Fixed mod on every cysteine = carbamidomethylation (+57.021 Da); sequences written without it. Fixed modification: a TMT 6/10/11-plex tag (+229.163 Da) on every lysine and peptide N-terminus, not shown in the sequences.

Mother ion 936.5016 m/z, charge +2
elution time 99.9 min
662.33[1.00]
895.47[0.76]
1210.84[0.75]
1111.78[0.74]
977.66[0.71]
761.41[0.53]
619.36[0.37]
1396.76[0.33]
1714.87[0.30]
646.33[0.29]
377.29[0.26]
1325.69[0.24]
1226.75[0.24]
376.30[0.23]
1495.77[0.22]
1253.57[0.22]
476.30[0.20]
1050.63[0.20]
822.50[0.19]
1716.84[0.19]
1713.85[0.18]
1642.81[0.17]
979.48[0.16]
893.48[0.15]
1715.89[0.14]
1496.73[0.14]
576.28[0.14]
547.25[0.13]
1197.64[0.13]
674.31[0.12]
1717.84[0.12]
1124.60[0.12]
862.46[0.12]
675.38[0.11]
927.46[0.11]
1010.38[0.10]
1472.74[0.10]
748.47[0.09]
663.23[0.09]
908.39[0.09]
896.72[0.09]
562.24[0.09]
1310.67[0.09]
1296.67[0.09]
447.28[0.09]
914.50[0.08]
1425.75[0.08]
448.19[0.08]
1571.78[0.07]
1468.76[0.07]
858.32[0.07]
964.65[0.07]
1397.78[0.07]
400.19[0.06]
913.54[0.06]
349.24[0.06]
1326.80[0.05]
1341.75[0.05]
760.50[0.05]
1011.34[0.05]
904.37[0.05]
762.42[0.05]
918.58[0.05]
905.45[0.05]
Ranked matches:
1) FVADVTDFEGWK	0.99
Elemental formula: C83[13C]8H132N16[15N]2O24; Protein match: Galectin-3-binding protein (LGALS3BP, Q08380); Order not fixed by the main ion series: none
What each peak is: 662.33 b4 | 895.47 y5 | 1210.84 y8 | 1111.78 y7 | 977.66 b7 | 761.41 b5 | 619.36 y3 | 1396.76 y10 | 377.29 b1 | 1325.69 y9 | 376.30 y1 | 1495.77 y11 | 1253.57 b9 | 476.30 b2 | 547.25 b3 or y7-18^2 | 1124.60 b8 | 862.46 b6 | 927.46 parent-18^2 | 748.47 y4 | 663.23 b4 isotope | 562.24 y2 | 1310.67 b10 | 1468.76 a11 | 1397.78 y10 isotope | 349.24 a1 | 1326.80 y9 isotope | 762.42 b5 isotope

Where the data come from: The sample analysed here came from Homo sapiens. Recorded for this sample: material: bronchoalveolar lavage fluid supernatant; mixed groups: active TB pretreatment and end of treatment in one TMT set; extract: albumin and IgG depleted, C18 StageTip fractionated peptides; fraction: fraction 6. The sample was digested using trypsin. Instrument: Orbitrap Fusion Lumos (fragmentation by CID). Expect fragment mass errors of up to 0.5 m/z.